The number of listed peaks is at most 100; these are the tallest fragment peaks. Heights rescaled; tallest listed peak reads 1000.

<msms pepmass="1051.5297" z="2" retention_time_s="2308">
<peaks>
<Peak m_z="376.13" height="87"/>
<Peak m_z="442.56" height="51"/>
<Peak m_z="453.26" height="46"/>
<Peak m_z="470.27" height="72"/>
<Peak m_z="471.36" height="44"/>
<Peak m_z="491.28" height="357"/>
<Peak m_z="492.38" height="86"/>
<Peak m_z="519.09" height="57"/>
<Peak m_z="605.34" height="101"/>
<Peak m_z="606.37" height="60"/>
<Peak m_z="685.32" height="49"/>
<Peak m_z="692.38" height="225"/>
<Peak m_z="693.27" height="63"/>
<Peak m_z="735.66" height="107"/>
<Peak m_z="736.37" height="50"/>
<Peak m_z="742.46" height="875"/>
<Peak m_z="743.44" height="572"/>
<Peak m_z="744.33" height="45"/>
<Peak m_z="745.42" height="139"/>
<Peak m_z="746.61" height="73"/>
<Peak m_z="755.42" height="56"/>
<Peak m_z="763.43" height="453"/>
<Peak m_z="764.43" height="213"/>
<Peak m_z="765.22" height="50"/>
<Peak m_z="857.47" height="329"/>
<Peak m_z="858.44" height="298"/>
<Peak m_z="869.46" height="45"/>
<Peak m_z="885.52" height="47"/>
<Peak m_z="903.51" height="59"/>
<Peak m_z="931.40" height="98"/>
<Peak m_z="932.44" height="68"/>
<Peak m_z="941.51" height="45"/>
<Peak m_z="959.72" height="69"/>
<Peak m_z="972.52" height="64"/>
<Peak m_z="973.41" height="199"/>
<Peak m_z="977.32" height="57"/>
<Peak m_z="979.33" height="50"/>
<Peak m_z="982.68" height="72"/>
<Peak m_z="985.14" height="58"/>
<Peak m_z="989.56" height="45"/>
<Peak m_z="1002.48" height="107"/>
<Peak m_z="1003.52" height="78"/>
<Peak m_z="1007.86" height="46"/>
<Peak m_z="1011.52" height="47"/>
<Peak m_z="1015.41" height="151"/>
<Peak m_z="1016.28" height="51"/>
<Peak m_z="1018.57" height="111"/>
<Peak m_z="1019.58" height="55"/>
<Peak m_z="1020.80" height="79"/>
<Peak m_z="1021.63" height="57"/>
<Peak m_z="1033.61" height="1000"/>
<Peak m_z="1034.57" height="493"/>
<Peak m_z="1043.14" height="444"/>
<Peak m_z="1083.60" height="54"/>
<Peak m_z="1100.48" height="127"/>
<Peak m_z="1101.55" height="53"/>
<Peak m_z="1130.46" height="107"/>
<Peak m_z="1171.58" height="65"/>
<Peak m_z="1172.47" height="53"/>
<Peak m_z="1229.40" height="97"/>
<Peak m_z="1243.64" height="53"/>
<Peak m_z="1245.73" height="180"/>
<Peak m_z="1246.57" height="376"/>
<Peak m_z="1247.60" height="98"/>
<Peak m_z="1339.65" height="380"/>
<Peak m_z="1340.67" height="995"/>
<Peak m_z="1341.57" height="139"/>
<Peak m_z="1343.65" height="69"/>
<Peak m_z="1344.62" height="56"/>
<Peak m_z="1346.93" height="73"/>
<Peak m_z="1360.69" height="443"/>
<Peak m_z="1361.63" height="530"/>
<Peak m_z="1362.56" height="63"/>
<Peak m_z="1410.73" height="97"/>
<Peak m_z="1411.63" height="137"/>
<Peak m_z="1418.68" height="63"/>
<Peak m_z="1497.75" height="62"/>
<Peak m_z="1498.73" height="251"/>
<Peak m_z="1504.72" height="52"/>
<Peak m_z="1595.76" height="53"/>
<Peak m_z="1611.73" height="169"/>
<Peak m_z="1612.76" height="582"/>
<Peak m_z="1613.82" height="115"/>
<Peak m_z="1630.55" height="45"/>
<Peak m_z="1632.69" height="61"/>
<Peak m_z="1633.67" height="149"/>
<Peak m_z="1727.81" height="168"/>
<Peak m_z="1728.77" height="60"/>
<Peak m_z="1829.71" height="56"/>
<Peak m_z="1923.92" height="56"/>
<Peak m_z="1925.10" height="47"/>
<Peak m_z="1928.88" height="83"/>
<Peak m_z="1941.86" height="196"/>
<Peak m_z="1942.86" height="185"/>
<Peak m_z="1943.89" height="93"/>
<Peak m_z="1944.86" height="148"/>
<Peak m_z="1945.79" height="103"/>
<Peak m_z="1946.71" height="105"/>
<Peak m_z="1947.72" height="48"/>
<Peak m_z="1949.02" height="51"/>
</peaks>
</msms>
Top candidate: (tmtpro)-ADNSAPAAQDDGSGAPVVR - 99%
Modifications: a TMTpro tag on the N-terminus | Formula: C80[13C]7H141N25[15N]2O33 | Calculated mass: 2101.0361 Da | Error: +4.2 ppm | Matched intensity: 37% | Cleavages seen: 13 of 18 | Neutral mass: 2101.045 Da | Residues the ladder does not order: P6-A7, G14-A15, P16-R19
Fragment matches: y4 at 470.27, y7 at 685.32, y8 at 742.46, y9 at 857.47, y10 at 972.52, y11 at 1100.48, y12 at 1171.58, y14 at 1339.65, y15 at 1410.73, y16 at 1497.75, y17 at 1611.73, b1 at 376.13, b2 at 491.28, b3 at 605.34, b4 at 692.38, b5 at 763.43, b7 at 931.40, b8 at 1002.48, b9 at 1130.46, b10 at 1245.73, b11 at 1360.69, b13 at 1504.72, b15 at 1632.69, y4-NH3 at 453.26, y11-NH3 at 1083.60, b5-H2O at 745.42, b11-NH3 at 1343.65, a7 at 903.51, b2 M+1 at 492.38, b4 M+1 at 693.27, b5-H2O M+1 at 746.61, b5 M+1 at 764.43, b7 M+1 at 932.44, b8 M+1 at 1003.52, y11 M+1 at 1101.55, y12 M+1 at 1172.47, b11-NH3 M+1 at 1344.62

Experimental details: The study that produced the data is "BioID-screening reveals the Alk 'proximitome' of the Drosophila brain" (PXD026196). The sample is from Drosophila melanogaster. Streptavidin pull-down of biotinylated proteins from larval brains, on-bead LysC/trypsin digestion, TMTpro labelling, high-pH reversed-phase fractionation; nanoLC C18 on Orbitrap Fusion Lumos, data-dependent SPS-MS3 reporter quantitation. Conditions of this sample: material: larval brain; extract: streptavidin pull-down of biotinylated proteins. Digestion protease: trypsin. Instrument and fragmentation method: Orbitrap Fusion Lumos, CID. MS2 resolution: low (0.5 m/z tolerance).